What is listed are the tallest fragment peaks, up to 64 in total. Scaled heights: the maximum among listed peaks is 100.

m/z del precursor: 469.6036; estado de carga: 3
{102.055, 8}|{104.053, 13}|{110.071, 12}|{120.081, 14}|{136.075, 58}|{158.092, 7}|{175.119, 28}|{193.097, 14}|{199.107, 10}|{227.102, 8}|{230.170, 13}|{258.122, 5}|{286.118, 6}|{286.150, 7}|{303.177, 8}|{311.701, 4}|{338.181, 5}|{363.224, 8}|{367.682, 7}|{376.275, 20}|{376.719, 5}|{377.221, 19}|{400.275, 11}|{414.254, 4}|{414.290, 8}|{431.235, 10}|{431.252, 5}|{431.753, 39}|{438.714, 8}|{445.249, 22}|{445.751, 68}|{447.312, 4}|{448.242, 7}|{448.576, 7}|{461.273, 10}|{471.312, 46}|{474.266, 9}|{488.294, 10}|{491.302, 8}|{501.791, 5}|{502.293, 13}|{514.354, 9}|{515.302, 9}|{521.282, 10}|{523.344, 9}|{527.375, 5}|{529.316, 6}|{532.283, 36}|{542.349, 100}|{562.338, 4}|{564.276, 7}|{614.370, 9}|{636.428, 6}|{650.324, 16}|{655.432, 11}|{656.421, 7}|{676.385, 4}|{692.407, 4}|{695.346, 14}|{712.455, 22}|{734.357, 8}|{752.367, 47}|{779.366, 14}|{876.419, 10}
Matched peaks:
imm(Y): 136.075
y1-NH3: 158.092
y1: 175.119
intact tag: 230.170
y2-NH3: 286.150
y2: 303.177
y6-H2O++: 367.682
b2: 400.275
y3: 431.235
b3: 471.312
a4: 514.354
y4: 532.283
b4: 542.349
b5: 655.432
y5: 695.346
b6: 712.455
y6-H2O: 734.357
y6: 752.367
Possible peptides:
1. (tmt)-GLAALGYTQQR (very high, 99%)
Elemental formula: C59[13C]4H104N17[15N]O18
Mass error: +0.7 ppm
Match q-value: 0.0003
Taxon: Oceanidesulfovibrio marinus

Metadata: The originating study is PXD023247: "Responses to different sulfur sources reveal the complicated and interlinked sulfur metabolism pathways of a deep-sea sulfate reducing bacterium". Sample source (organism): Oceanidesulfovibrio marinus. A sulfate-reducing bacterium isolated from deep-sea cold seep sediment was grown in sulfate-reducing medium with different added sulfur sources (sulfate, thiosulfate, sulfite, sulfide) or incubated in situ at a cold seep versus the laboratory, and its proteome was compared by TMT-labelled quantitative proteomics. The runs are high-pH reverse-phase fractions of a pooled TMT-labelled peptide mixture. The sample: run type: fraction series; strain: CS1; material: cells. Protease used: trypsin. Precursors were fragmented using HCD; instrument: Q Exactive Plus.